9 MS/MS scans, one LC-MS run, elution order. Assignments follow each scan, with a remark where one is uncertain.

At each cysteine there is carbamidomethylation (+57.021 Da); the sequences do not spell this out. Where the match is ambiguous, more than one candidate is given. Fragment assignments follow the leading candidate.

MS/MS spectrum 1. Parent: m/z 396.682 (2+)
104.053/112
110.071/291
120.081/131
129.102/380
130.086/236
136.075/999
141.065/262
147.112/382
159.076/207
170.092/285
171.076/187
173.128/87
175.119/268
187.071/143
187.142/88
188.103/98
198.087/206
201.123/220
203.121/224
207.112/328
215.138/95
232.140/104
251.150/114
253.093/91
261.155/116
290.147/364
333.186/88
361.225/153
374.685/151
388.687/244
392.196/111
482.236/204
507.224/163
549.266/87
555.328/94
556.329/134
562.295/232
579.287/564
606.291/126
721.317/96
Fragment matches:
147.112: y1+ +K
261.155: y2+ +N
392.196: y3+ +M
507.224: y4+ +D
606.291: y5+ +V
721.317: y6+ +D
187.071: b2+ +AD
129.102: y1-H2O+
130.086: y1-NH3+
159.076: a2+
104.053: Imm-M
Assignment: ADVDMNK (0.99)
PTMs: none; Elemental formula: C31H53N9O13S; Monoisotopic mass: 791.3484 Da; Backbone bonds with an ion: 6 of 6; Observed mass: 791.349 Da; Order not fixed by the main ion series: none

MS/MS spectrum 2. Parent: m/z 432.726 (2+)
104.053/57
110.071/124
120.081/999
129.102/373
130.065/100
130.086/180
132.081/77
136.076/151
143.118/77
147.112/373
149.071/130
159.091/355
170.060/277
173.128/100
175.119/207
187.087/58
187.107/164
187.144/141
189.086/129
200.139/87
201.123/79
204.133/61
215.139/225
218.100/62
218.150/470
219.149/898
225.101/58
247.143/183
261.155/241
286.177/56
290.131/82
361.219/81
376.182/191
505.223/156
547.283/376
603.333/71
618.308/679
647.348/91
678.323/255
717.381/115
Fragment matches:
147.112: y1+ +K
204.133: y2+ +G
261.155: y3+ +G
376.182: y4+ +D
505.223: y5+ +E
618.308: y6+ +I
717.381: y7+ +V
247.143: b2+ +FV
129.102: y1-H2O+
130.086: y1-NH3+
187.107: y2-NH3+
219.149: a2+
120.081: Imm-F
Assignment: FVIEDGGK (0.99)
PTMs: none; Elemental formula: C39H61N9O13; Monoisotopic mass: 863.4389 Da; Backbone bonds with an ion: 7 of 7; Observed mass: 863.437 Da; Order not fixed by the main ion series: none

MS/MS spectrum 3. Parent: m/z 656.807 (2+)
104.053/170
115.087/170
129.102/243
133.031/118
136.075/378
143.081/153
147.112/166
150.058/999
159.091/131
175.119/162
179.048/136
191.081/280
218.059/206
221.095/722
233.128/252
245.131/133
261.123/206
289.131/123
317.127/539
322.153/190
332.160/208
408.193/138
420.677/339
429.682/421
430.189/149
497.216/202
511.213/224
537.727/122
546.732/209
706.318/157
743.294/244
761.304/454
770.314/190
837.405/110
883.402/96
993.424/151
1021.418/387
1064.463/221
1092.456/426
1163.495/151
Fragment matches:
147.112: y1+ +K
408.193: y4+ +GGM(+15.99)
770.314: y8+
883.402: y9+ +I
218.059: b2+ +CG
317.127: b3+ +V
129.102: y1-H2O+
706.318: y8-CH4SO+
289.131: a3+
104.053: Imm-M
Assignment: CGVLIGSAM(+15.99)GGM(+15.99)K (0.99)
PTMs: oxidation on M9 and oxidation on M12; Elemental formula: C52H93N15O18S3; Monoisotopic mass: 1311.5985 Da; Backbone bonds with an ion: 6 of 12; Observed mass: 1311.599 Da; Order not fixed by the main ion series: C1-G2, G6-M9, G10-M12

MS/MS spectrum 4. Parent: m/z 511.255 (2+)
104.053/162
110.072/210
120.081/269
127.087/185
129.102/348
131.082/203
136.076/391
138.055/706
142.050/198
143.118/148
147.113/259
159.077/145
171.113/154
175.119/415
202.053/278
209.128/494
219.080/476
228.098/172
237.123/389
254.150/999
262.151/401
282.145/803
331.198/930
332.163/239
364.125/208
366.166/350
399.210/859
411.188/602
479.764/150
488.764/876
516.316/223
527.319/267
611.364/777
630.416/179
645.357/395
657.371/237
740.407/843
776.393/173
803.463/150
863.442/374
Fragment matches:
175.119: y1+ +R
516.316: y4+ +EVL
645.357: y5+ +E
776.393: y6+ +M
159.077: b2+ +AS
228.098: b3-H2O+
131.082: a2+
104.053: Imm-M
Assignment: ASSMEEVLR (0.90)
PTMs: none; Elemental formula: C41H72N12O16S; Monoisotopic mass: 1020.4910 Da; Backbone bonds with an ion: 5 of 8; Observed mass: 1020.495 Da; Order not fixed by the main ion series: A1-S2, E6-L8

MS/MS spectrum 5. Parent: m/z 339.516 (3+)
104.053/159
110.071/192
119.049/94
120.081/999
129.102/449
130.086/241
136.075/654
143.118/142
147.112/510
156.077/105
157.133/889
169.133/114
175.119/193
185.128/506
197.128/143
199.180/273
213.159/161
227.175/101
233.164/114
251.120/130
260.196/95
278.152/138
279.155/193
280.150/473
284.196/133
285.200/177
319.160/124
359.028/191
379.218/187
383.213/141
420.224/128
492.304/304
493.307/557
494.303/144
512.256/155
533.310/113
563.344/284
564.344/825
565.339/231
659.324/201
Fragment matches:
175.119: y1+ +R
383.213: y3+ +HA
512.256: y4+ +E
659.324: y5+ +F
227.175: b2+ +LI
199.180: a2+
104.053: Imm-M
110.071: Imm-H
120.081: Imm-F
Assignment: LIMFEHAR (0.99)
PTMs: none; Elemental formula: C46H73N13O11S; Monoisotopic mass: 1015.5273 Da; Backbone bonds with an ion: 5 of 7; Observed mass: 1015.526 Da; Order not fixed by the main ion series: H6-A7

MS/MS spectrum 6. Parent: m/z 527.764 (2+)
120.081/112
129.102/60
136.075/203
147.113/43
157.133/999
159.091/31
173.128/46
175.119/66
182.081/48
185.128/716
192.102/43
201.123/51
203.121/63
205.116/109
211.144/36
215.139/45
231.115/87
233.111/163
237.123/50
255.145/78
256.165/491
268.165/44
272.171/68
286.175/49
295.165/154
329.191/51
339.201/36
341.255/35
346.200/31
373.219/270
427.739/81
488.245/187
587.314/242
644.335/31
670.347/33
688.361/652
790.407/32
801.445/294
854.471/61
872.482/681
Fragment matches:
147.113: y1+ +K
790.407: y6+
129.102: y1-H2O+
488.245: b4-H2O+
237.123: a2+
136.075: Imm-Y
159.091: Imm-W
Assignment: YTLQWESK (0.90)
PTMs: none; Elemental formula: C49H71N11O15; Monoisotopic mass: 1053.5131 Da; Backbone bonds with an ion: 2 of 7; Observed mass: 1053.513 Da; Order not fixed by the main ion series: Y1-T2, L3-S7

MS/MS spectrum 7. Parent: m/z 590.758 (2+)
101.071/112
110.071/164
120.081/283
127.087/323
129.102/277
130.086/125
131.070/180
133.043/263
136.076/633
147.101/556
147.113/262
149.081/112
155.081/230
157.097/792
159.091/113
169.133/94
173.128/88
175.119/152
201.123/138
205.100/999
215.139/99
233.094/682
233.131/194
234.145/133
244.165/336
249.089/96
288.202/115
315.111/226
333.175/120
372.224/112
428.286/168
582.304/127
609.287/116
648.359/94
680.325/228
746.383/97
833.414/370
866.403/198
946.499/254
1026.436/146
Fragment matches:
147.113: y1+ +K
333.175: y3+ +GE
609.287: y5+ +FE
680.325: y6+ +A
866.403: y7+ +W
1026.436: y8+ +C
155.081: b2+ +GP
315.111: b3+ +C
129.102: y1-H2O+
130.086: y1-NH3+
127.087: a2+
120.081: Imm-F
133.043: Imm-C(cam)
159.091: Imm-W
Assignment: GPCWAFEGEK (0.99)
PTMs: only the fixed ones; Elemental formula: C53H73N13O16S; Monoisotopic mass: 1179.5019 Da; Backbone bonds with an ion: 6 of 9; Observed mass: 1179.501 Da; Order not fixed by the main ion series: G1-P2, F6-E7, G8-E9
Probably mixed in: TMISTSWGAPK (2+), giving b2+ 233.094, y2+ 244.165, y4+ 372.224, y7+ 746.383, y8+ 833.414, y9+ 946.499

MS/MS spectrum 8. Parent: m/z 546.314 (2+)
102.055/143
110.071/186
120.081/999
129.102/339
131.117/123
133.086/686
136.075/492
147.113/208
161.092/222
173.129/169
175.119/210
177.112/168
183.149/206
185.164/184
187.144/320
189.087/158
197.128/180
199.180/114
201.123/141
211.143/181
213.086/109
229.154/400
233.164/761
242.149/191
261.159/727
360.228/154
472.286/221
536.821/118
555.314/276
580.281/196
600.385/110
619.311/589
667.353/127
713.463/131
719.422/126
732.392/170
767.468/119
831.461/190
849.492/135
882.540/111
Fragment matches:
147.113: y1+ +K
619.311: y5+
732.392: y6+ +I
831.461: y7+ +V
261.159: b2+ +FL
360.228: b3+ +V
129.102: y1-H2O+
555.314: y5-CH4SO+
767.468: y7-CH4SO+
233.164: a2+
120.081: Imm-F
Assignment: FLVIPDM(+15.99)LK (0.98)
PTMs: oxidation on M7; Elemental formula: C52H86N10O13S; Monoisotopic mass: 1090.6097 Da; Backbone bonds with an ion: 4 of 8; Observed mass: 1090.613 Da; Order not fixed by the main ion series: F1-L2, P5-L8

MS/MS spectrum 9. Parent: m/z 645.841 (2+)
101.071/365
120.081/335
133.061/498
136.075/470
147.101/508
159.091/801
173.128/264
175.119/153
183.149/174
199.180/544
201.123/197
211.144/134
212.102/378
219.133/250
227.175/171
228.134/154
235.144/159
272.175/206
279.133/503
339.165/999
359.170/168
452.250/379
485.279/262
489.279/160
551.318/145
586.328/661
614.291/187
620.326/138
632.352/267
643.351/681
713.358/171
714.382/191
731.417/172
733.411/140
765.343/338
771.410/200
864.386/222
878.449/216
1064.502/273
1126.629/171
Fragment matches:
765.343: y7+
1064.502: y9+ +WL
227.175: b2+ +LI
201.123: y2-NH3+
199.180: a2+
159.091: Imm-W
Assignment: LIWLSDVDMAK (0.60)
Observed mass: 1289.667 Da

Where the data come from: The sample was sourced from Arabidopsis thaliana. Recorded for this sample: material: anthers; time: flower stage 12-15; genotype: QQS overexpression (35S:QQS-GFP); extract: anti-GFP immunoprecipitation. Protein digestion was performed with trypsin. Mass spectrometer: LTQ. Fragmentation method: HCD.